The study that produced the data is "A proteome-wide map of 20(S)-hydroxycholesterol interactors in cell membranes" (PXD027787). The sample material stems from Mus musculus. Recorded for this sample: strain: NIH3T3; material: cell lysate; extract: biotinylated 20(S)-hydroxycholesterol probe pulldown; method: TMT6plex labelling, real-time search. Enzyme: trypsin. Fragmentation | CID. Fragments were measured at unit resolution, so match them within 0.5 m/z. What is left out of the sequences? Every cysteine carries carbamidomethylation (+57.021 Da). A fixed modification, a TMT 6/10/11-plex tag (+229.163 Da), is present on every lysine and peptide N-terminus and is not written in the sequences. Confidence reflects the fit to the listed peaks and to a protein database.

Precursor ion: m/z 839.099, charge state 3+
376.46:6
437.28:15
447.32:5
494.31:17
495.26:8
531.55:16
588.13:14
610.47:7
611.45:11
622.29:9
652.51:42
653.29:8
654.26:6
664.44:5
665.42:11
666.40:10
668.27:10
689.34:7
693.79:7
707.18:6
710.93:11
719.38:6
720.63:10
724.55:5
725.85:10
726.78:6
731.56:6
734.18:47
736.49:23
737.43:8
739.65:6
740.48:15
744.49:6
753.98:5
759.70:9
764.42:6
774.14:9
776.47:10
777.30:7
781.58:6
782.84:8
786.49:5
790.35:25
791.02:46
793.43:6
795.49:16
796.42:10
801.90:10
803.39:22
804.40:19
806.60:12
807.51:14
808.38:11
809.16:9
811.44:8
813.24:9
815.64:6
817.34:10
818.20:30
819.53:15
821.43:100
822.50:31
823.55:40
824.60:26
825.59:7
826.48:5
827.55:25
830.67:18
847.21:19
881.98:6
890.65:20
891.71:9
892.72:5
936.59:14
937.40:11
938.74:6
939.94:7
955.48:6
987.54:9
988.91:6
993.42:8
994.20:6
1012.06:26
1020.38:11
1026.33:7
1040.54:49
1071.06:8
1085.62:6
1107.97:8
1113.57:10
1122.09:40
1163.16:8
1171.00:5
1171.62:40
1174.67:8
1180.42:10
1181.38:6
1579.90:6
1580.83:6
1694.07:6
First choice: AVM[Oxidation]NSQQGIEYILSNQGYVR
Estimated confidence: strong
Modified residues: oxidation on M3
Chemical formula: C106[13C]4H176N29[15N]O35S
Theoretical neutral mass: 2514.2740 Da
Explained intensity: 28%
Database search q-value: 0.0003
Observed mass: 2514.275 Da
Ion assignments: b(11)^2 = 734.18, b(10)^2 = 652.51, y(7) = 823.55, y(7) M+1 = 824.60, b(12)^2 = 790.35, y(6) = 736.49, b(14)^2 = 890.65, b(13)^2 = 847.21, y(4) = 494.31, b(8)^2 = 531.55, y(3) = 437.28, y(8) = 936.59, b(7)-17 = 987.54, y(5) = 622.29, b(9) = 1174.67, y(19)^2 = 1107.97, y(6) M+1 = 737.43, y(4) M+1 = 495.26, b(12) = 1579.90, b(15)-18^2 = 938.74, b(12)-18^2 = 781.58, b(12) M+1 = 1580.83